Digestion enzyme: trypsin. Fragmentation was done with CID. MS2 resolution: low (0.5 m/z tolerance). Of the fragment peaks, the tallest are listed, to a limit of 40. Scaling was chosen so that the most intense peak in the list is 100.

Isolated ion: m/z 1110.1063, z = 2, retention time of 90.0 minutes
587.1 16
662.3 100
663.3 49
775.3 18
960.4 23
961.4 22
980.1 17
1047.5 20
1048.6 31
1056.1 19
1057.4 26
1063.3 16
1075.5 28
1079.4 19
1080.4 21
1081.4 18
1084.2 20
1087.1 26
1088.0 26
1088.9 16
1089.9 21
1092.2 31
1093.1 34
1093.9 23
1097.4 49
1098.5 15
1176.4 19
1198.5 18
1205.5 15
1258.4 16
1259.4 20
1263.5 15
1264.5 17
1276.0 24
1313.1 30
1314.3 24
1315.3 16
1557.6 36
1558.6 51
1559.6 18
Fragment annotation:
662.3  y6+
775.3  y7+
960.4  y9+
1047.5  y10+
1176.4  y11+
1263.5  y12+
1259.4  b12+
1557.6  b15+
663.3  y6+ iso1
Peptide: LMSLVDLALSESGQIPYAAIK, 90%
Formula: C100H167N23O31S; Monoisotopic mass: 2218.1919 Da; Error: +2.8 ppm; Explained intensity: 29%; Backbone bonds with an ion: 6 of 20; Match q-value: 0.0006; Measured neutral mass: 2218.198 Da